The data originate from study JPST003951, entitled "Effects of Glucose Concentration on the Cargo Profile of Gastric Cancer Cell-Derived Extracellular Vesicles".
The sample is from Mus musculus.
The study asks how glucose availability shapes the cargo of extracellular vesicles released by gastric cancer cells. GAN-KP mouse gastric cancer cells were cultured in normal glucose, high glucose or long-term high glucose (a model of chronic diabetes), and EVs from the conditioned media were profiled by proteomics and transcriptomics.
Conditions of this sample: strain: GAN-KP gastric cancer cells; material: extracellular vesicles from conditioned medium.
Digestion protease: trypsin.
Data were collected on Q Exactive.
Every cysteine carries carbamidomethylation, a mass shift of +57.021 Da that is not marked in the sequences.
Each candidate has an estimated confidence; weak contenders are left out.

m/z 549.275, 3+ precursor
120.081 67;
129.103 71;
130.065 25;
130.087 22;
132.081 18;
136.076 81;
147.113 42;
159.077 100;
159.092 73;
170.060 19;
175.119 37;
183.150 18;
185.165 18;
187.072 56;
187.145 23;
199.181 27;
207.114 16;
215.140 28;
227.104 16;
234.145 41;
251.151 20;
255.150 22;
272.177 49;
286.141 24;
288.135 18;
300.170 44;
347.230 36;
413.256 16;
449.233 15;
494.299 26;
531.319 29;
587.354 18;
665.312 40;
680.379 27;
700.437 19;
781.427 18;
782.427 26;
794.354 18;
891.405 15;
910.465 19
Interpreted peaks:
y1+ +K	147.11
y5+	449.23
y7+ +DT	665.31
y8+ +E	794.35
y9+ +P	891.41
b2+ +WL	300.17
b3+ +L	413.26
y1-H2O+	129.10
y1-NH3+	130.09
a2+	272.18
Imm-W	159.09
First choice: WLLLNDPEDTSSGAK
Assignment confidence: 0.99
Alternative assignments: -
Monoisotopic mass: 1644.7995 Da | Explained intensity: 31% | Backbone bonds with an ion: 7 of 14 | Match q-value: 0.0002 | Source protein: Myoferlin (Myof, Q69ZN7) | Organism: Mus musculus | Neutral mass: 1644.803 Da | Residues whose order the peaks leave open: W1-L2, L4-D6, D9-T10, S11-A14